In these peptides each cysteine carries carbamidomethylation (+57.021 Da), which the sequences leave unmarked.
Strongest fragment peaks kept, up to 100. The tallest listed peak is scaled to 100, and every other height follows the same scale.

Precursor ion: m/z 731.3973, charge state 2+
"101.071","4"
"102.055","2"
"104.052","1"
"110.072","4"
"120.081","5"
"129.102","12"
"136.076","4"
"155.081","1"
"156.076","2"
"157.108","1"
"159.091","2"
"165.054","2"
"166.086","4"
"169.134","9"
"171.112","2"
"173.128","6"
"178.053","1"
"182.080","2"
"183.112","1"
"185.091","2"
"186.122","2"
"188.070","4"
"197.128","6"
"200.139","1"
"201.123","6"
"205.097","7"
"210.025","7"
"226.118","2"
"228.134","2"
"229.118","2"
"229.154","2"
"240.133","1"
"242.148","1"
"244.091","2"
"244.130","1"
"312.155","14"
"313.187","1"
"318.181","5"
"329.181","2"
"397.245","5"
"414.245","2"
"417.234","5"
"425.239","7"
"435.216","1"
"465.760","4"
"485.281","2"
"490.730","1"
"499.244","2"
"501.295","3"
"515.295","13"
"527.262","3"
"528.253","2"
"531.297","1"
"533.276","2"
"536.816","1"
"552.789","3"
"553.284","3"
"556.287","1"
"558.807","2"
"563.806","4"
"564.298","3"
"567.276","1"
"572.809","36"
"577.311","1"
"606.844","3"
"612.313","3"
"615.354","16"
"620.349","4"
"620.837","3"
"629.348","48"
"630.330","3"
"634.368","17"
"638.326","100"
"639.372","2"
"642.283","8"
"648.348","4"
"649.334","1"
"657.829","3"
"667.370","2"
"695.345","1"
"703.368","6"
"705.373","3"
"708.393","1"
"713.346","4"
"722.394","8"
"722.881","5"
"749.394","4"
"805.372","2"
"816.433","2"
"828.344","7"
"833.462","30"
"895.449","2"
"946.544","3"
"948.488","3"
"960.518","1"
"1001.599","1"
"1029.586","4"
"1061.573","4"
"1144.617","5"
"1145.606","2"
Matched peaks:
ion	m/z
y1	205.097
y2	318.181
b3	414.245
b4	485.281
b5	648.348
b6	705.373
b7	833.462
b7^2	417.234
b8^2	465.760
b9	1029.586
b9^2	515.295
b10	1144.617
b10^2	572.809
b11^2	629.348
b5-18	630.330
b7-17	816.433
b10-18^2	563.806
b10-17^2	564.298
b11-18^2	620.349
b11-17^2	620.837
p-18^2	722.394
p-17^2	722.881
internal PVD	312.155
internal KEA	329.181
internal PVDI	425.239
imm E	102.055
imm Y	136.076
imm W	159.091
First choice: RKEAYGKPVDIW
Est. probability: 0.99
Not ruled out: none in contention
Modifications: none
Intensity explained: 41%
Backbone bonds with an ion: 9 of 11
Protein match: Calcium/calmodulin-dependent protein kinase type II subunit beta (CAMK2B, Q13554)
Residues: 187-198
Species: Homo sapiens
Precursor neutral mass: 1460.780 Da
Residues whose order the peaks leave open: R1-E3

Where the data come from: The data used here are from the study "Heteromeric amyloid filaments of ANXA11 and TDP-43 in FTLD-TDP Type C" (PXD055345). Sample source (organism): Homo sapiens. Experimental condition: material: prefrontal cortex, sarkosyl-insoluble filament extract; clinical group: FTLD-TDP type C; extract: sarkosyl-insoluble, chymotrypsin digest; fraction: 1. Cleavage enzyme: chymotrypsin. Instrument used: Q Exactive Plus. Fragmentation used: HCD.